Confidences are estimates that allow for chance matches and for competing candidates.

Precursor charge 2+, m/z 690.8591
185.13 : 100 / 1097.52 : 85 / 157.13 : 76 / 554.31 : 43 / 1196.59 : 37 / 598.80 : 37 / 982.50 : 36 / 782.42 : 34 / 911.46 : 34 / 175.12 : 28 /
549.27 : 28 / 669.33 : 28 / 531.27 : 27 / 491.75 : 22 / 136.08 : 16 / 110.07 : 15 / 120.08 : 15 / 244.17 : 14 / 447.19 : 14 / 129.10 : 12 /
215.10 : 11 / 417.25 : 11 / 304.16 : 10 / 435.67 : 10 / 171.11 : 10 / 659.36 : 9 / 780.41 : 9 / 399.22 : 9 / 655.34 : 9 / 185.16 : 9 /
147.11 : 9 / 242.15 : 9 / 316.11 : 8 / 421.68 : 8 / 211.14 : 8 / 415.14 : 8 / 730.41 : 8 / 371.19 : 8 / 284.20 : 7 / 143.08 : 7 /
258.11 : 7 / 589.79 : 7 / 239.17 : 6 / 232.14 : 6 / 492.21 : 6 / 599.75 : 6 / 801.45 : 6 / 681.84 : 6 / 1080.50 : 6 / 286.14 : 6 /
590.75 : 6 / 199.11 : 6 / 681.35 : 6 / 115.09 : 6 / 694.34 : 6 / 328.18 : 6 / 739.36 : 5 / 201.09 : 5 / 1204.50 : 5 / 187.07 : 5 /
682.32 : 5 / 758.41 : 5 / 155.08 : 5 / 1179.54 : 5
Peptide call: ALVDAELDHLER
Assignment confidence: almost certain, 99%
Mods: none; Molecular formula: C59H97N17O21; Calculated mass: 1379.7045 Da; Matched intensity: 69%; Backbone bonds with an ion: 11 of 11; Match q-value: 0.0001
Peak assignments: b2 at 185.13, y9 at 1097.52, a2 at 157.13, y4 at 554.31, y10 at 1196.59, y10++ at 598.80, y8 at 982.50, y6 at 782.42, y7 at 911.46, y1 at 175.12, y9++ at 549.27, y5 at 669.33, y8++ at 491.75, imm(H) at 110.07, int VD at 215.10, y3 at 417.25, y2 at 304.16, b4 at 399.22, y11++ at 655.34, int DAE at 316.11, b3 at 284.20, y10-H2O++ at 589.79, y9-NH3 at 1080.50, int VDA at 286.14, int AE at 201.09, int DA at 187.07

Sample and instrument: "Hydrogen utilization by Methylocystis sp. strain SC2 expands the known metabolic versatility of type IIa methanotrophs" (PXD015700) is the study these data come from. Sample species: Methylocystis hydrogenophila. The sample: strain: SC2; material: cells. Enzymatic digestion was performed using trypsin. The mass spectrometer used for acquisition was Q Exactive.